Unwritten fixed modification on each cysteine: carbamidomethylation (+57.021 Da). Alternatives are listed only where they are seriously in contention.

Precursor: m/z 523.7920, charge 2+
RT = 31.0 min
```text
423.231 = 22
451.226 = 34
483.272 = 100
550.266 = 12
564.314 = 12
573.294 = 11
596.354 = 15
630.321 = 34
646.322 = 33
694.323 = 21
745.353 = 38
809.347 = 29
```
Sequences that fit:
- [Gln->pyro-Glu]-QRKSLEFR (fairly confident)
Mods: cyclisation to pyroglutamate on the N-terminus
Chemical formula: C46H75N15O13
Precursor error: +2.5 ppm
Intensity explained: 44%
Cleavages seen: 2 of 7
Order not fixed by the main ion series: Q1-S4, E6-R8
Annotated peaks:
```text
423.231 = 22 = unknown
451.226 = 34 = y3
483.272 = 100 = b4
550.266 = 12 = unknown
564.314 = 12 = y4
573.294 = 11 = unknown
596.354 = 15 = b5
630.321 = 34 = unknown
646.322 = 33 = unknown
694.323 = 21 = unknown
745.353 = 38 = unknown
809.347 = 29 = unknown
```

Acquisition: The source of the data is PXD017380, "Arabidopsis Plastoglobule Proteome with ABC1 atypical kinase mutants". Material from Arabidopsis thaliana was analysed. Experimental condition: strain: Col-0; time: 2.5 weeks growth; medium: soil, 16 hour photoperiod. Peptides were produced with trypsin as the protease. Data acquired on Q Exactive.